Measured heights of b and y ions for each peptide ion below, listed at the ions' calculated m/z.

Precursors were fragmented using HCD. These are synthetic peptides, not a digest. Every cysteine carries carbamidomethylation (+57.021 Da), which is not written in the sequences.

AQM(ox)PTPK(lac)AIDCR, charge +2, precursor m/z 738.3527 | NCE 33
175.1190|100.0 = y1;200.1030|22.6 = b2;347.1384|12.7 = b3;1141.5558|10.6 = b10

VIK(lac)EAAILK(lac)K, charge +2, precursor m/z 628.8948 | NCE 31
147.1128|88.7 = y1;213.1598|17.4 = b2;347.2289|34.2 = y2;413.2758|41.1 = b3;460.3130|68.8 = y3
522.8186|24.4 = y8^2;542.3184|19.6 = b4;573.3970|8.6 = y4;579.3607|1.9 = y9^2;644.4341|25.5 = y5
715.4713|47.3 = y6;844.5139|36.8 = y7;910.5608|100.0 = b8;1044.6299|75.0 = y8;1110.6769|2.4 = b9
1157.7140|8.7 = y9

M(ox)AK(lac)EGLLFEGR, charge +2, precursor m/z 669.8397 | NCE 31
175.1190|32.0 = y1;219.0798|24.8 = b2;232.1404|39.1 = y2;361.1830|29.2 = y3;396.2242|2.7 = y7^2
416.2177|8.8 = b7^2;419.1959|69.2 = b3;460.7455|0.7 = y8^2;489.7519|1.9 = b8^2;508.2514|58.0 = y4
548.2385|5.6 = b4;554.2732|2.9 = b9^2;560.8035|6.1 = y9^2;582.7839|1.7 = b10^2;596.3220|1.6 = y10^2
605.2599|2.9 = b5;621.3355|44.0 = y5;718.3440|2.7 = b6;734.4196|11.7 = y6;791.4410|94.2 = y7
831.4280|2.6 = b7;920.4836|100.0 = y8;1120.5997|36.4 = y9;1191.6368|11.4 = y10

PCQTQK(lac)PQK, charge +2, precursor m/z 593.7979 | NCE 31
147.1128|33.9 = y1;275.1714|7.5 = y2;372.2242|100.0 = y3;572.3402|31.0 = y4;700.3988|6.5 = y5
801.4465|45.0 = y6;815.3716|3.3 = b6;929.5051|58.2 = y7

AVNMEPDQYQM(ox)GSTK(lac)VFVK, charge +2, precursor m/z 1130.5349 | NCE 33
147.1128|24.8 = y1;171.1128|22.9 = b2;246.1812|11.2 = y2;285.1557|100.0 = b3;393.2496|30.8 = y3
416.1962|10.7 = b4;492.3181|10.4 = y4;937.5353|17.9 = y8;988.4606|9.1 = y16^2;1084.5707|7.5 = y9

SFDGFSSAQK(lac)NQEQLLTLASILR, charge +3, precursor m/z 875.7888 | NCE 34
175.1190|21.3 = y1;235.1077|15.9 = b2;288.2030|11.7 = y2;350.1347|10.4 = b3;401.2871|7.7 = y3
407.1561|10.1 = b4;488.3191|32.0 = y4;554.2245|4.4 = b5;559.3562|56.8 = y5;641.2566|4.2 = b6
672.4403|39.2 = y6;685.3046|2.5 = b12^2;773.4880|100.0 = y7;886.5720|79.3 = y8;927.3843|5.2 = b9
999.6561|44.0 = y9;1069.5237|3.1 = b19^2;1127.5004|6.3 = b10;1127.7147|34.2 = y10;1241.5433|3.2 = b11
1256.7573|17.3 = y11;1369.6019|5.9 = b12;1384.8158|3.4 = y12;1498.6445|4.2 = b13;1498.8588|5.0 = y13

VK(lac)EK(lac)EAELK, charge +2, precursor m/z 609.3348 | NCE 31
147.1128|27.7 = y1;260.1969|30.4 = y2;300.1918|48.4 = b2;379.7002|0.4 = b5^2;389.2395|9.6 = y3
395.2213|0.8 = y6^2;415.2187|1.5 = b6^2;429.2344|13.1 = b3;460.2766|19.7 = y4;536.2820|0.1 = b8^2
559.8006|42.2 = y8^2;589.3192|17.1 = y5;629.3505|3.8 = b4;758.3931|5.5 = b5;789.4352|30.0 = y6
829.4302|2.2 = b6;918.4778|100.0 = y7;958.4728|3.3 = b7;1071.5569|0.4 = b8;1118.5940|21.6 = y8

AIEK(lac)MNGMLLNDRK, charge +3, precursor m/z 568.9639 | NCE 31
147.1128|68.8 = y1;152.1106|1.8 = y2^2;185.1284|74.1 = b2;266.6455|5.5 = y4^2;303.2139|42.8 = y2
314.1711|30.8 = b3;323.1876|7.1 = y5^2;379.7296|9.3 = y6^2;408.6996|3.0 = b7^2;418.2408|10.5 = y3
445.2498|5.4 = y7^2;473.7606|4.3 = y8^2;530.7820|26.3 = y9^2;532.2838|58.2 = y4;596.3022|44.3 = y10^2
644.3254|5.2 = b11^2;645.3679|100.0 = y5;696.3604|58.2 = y11^2;701.8389|4.1 = b12^2;758.4519|80.0 = y6
759.3705|2.8 = b6;760.8816|58.2 = y12^2;816.3920|4.6 = b7;889.4924|4.6 = y7;946.5139|33.4 = y8
947.4325|6.4 = b8;1060.5166|5.6 = b9;1060.5568|36.6 = y9;1191.5973|30.0 = y10

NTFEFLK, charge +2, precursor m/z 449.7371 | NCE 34
147.1128|100.0 = y1;216.0979|12.5 = b2;260.1969|40.9 = y2;363.1663|14.1 = b3;407.2653|79.6 = y3
536.3079|26.3 = y4;683.3763|24.3 = y5

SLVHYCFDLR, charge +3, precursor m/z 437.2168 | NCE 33
175.1190|24.6 = y1;201.1234|11.6 = b2;288.2030|100.0 = y2;300.1918|1.2 = b3;403.2299|7.8 = y3
437.2507|6.3 = b4;505.7293|21.4 = y7^2;550.2984|6.8 = y4;555.2635|2.4 = y8^2;600.3140|1.9 = b5
710.3290|28.3 = y5;873.3923|70.4 = y6;1010.4512|6.8 = y7

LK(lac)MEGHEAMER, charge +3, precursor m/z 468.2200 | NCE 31
175.1190|41.5 = y1;218.1047|1.0 = y3^2;253.6232|0.7 = y4^2;304.1616|12.3 = y2;314.2074|39.3 = b2
384.6891|8.6 = b6^2;386.6740|26.5 = y6^2;415.1847|62.8 = y7^2;435.2020|21.0 = y3;445.2479|8.8 = b3
449.2104|5.4 = b7^2;479.7060|26.9 = y8^2;484.7289|3.4 = b8^2;506.2391|44.7 = y4;545.2263|100.0 = y9^2
631.3120|2.0 = b5;635.2817|58.4 = y5;645.2843|71.2 = y10^2;768.3709|0.2 = b6;772.3406|11.1 = y6
829.3621|31.0 = y7;958.4047|24.2 = y8;968.4506|1.0 = b8;1089.4452|9.2 = y9